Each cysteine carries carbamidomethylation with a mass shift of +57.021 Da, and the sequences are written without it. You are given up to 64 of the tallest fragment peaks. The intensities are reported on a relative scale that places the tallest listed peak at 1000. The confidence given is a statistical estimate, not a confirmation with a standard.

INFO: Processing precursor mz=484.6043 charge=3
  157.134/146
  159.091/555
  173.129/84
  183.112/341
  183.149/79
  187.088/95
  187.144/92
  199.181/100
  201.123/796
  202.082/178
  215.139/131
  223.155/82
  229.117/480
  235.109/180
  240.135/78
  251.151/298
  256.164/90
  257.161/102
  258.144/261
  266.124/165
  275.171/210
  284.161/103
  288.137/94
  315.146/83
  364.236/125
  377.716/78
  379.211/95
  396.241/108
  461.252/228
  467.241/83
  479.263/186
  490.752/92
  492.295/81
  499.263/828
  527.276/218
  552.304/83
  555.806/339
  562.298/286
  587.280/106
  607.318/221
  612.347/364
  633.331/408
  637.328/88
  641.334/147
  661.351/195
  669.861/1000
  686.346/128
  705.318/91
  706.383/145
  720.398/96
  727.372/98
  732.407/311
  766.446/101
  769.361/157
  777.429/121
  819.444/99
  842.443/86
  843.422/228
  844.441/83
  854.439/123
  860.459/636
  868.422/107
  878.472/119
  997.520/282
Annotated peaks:
ion	m/z
imm. W	159.09
a2	201.12
LH-CO internal	223.16
b2	229.12
LH internal	251.15
y2-H2O	257.16
y2-NH3	258.14
HQ internal	266.12
y2	275.17
WQ internal	315.15
ILH internal	364.24
LHQ internal	379.21
y3	461.25
DILH internal	479.26
y8-NH3²⁺	490.75
ILHQ internal	492.30
y8²⁺	499.26
y9²⁺	555.81
y4	562.30
y10²⁺	612.35
y5	633.33
y11-NH3²⁺	661.35
y11²⁺	669.86
b6	720.40
y6	732.41
y7-H2O	842.44
y7	860.46
y8	997.52
Likeliest peptide: LDILHQVATWQK
P(correct): 0.99
Lower-ranked matches: none in contention
Modifications: none | Elemental formula: C67H106N18O18 | Precursor mass error: -1.5 ppm | Matched intensity: 66% | Bonds covered: 10 of 11 | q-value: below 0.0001 | Species: Cricetulus griseus | Residues the ladder does not order: Q11-K12

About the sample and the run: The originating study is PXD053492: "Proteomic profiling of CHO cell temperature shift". organism=Cricetulus griseus. Sample conditions: strain: CHO-K1 (monoclonal antibody producing); material: cells; medium: SFM-II; treatment: 37 °C (no shift). The protease here was trypsin. Instrument: Orbitrap Eclipse; fragmentation: HCD.